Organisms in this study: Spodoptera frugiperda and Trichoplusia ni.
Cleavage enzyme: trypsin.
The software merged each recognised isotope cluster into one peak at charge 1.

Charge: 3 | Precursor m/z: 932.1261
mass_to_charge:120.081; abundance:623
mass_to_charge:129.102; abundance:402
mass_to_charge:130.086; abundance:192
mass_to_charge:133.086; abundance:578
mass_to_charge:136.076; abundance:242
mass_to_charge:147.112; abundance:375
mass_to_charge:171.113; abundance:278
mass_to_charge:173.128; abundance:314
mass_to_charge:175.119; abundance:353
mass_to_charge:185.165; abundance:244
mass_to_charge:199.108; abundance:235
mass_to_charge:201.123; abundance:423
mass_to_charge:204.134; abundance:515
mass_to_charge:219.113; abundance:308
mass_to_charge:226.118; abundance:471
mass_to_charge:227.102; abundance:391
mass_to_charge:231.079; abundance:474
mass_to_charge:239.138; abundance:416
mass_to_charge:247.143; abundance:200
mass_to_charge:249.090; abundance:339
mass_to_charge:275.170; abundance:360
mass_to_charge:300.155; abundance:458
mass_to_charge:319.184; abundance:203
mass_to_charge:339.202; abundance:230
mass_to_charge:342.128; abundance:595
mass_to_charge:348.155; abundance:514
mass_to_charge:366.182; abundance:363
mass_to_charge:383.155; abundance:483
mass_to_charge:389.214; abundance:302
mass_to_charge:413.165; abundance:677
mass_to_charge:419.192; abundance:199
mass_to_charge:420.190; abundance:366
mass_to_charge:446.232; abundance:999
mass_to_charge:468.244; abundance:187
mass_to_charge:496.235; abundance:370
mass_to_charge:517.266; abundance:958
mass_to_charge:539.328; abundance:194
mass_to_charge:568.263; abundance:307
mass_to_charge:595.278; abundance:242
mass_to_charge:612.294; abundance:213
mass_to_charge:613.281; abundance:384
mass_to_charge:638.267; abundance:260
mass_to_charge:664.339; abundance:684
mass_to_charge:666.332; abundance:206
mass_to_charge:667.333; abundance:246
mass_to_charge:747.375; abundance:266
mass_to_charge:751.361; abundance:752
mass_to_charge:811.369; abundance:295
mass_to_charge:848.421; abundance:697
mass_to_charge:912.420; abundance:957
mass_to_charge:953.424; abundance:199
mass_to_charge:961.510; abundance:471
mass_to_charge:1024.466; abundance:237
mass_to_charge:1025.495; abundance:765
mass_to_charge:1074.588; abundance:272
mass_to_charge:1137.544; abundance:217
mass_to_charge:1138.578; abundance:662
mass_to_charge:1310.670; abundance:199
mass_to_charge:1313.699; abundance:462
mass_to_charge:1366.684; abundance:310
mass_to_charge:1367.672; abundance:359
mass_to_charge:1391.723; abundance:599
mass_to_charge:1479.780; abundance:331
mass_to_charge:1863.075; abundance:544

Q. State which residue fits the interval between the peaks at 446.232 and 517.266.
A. Taking the difference yields 71.034, in agreement with alanine (A), residue mass 71.037.

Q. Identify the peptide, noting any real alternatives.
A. {"VTPEDAPQISDAIM[Oxidation]TALLTM[Oxidation]FAGNAGK": "99%"}

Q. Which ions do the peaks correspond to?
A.
m/z 120.081: F immonium
m/z 129.102: y1-H2O
m/z 130.086: y1-NH3
m/z 147.112: y1
m/z 173.128: a2
m/z 201.123: b2
m/z 204.134: y2
m/z 275.170: y3
m/z 300.155: int(DAI)
m/z 339.202: int(PQI)
m/z 342.128: int(PED)
m/z 389.214: y4
m/z 413.165: int(PEDA)
m/z 446.232: y5
m/z 517.266: y6
m/z 595.278: b6-H2O
m/z 612.294: int(PQISDA)
m/z 613.281: b6
m/z 664.339: y7
m/z 747.375: y8-CH4SO
m/z 811.369: y8
m/z 848.421: y9-CH4SO
m/z 912.420: y9
m/z 961.510: y10-CH4SO
m/z 1025.495: y10
m/z 1074.588: y11-CH4SO
m/z 1138.578: y11
m/z 1310.670: y13